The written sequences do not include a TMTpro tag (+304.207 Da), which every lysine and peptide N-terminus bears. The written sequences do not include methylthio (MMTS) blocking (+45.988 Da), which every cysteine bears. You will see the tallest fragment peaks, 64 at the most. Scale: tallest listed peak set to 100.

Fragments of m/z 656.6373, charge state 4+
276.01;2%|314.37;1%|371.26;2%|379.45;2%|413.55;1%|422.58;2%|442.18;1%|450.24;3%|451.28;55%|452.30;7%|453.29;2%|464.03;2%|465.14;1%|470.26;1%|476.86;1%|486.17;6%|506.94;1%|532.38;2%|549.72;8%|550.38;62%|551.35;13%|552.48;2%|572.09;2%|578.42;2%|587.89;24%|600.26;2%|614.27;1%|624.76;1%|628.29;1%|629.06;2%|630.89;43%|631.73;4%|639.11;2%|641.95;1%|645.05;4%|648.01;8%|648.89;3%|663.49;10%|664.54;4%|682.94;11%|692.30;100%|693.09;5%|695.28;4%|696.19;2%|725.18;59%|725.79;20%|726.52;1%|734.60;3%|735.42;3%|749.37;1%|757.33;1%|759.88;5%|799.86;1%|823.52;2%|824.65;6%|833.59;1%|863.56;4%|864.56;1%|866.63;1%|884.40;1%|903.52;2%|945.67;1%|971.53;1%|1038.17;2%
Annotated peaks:
y1 451.28
y1 isotope 452.30
y2 550.38
y2 isotope 551.35
b9+++ 587.89
a2 600.26
b10+++ 630.89
y3 663.49
y3 isotope 664.54
b12+++ 692.30
b13+++ 725.18
y4 734.60
b7++ 759.88
b8++ 824.65
y5 863.56
y5 isotope 864.56
Assignment: WHESIKEELEALVK
Conf.: high
Elemental formula: C102[13C]21H198N22[15N]6O33
Calculated monoisotopic mass: 2622.5203 Da
Precursor mass error: -0.1 ppm
Cleavages seen: 7 of 13
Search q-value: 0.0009
Species: Homo sapiens
Precursor neutral mass: 2622.520 Da
Stretches of unproven order: W1-E7

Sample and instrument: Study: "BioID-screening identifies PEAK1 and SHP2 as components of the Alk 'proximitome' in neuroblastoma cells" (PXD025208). Source species: Homo sapiens. Recorded for this sample: strain: neuroblastoma cell line expressing inducible ALK-BirA*; material: cells; extract: streptavidin pull-down of biotinylated proteins. Protein cleavage by trypsin. Which instrument and fragmentation? Orbitrap Fusion Lumos and CID. Low-resolution MS/MS; allow 0.5 m/z on fragment masses.